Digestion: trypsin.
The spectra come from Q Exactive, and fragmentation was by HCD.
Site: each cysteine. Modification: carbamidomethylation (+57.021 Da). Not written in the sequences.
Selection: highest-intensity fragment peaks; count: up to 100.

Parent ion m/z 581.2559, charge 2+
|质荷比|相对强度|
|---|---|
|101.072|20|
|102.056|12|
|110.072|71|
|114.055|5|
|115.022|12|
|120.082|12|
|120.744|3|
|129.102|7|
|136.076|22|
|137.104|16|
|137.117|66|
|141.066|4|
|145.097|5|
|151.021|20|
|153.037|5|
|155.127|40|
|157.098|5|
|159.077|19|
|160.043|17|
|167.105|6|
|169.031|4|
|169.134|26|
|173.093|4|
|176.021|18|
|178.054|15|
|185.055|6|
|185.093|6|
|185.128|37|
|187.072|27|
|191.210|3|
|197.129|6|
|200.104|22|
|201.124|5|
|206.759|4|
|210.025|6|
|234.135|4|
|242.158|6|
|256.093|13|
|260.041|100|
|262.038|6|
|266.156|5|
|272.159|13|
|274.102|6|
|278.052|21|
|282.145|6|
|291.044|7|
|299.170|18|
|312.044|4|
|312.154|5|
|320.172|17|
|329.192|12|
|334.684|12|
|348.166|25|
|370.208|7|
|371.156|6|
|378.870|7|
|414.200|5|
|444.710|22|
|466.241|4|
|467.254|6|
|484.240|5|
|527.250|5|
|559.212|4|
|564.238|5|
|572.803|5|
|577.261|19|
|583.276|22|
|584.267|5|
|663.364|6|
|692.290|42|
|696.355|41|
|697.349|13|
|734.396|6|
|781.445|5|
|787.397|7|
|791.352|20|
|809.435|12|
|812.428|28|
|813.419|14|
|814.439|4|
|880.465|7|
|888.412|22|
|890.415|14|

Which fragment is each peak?
185.128 (y1 +R[Label:13C(6)15N(4)]) | 299.170 (y3 +GG) | 414.200 (y4 +D) | 577.261 (y5 +Y) | 692.290 (y6 +D) | 791.352 (y7 +V) | 888.412 (y8 +P) | 444.710 (y8++) | 187.072 (b2 +GE) | 274.102 (b3 +S) | 371.156 (b4 +P) | 282.145 (y3-NH3) | 256.093 (b3-H2O) | 159.077 (a2) | 312.154 (PVD internal) | 102.056 (imm. E) | 136.076 (imm. Y)

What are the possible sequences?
{"GESPVDYDGGR[Label:13C(6)15N(4)]": "secure, 99%"}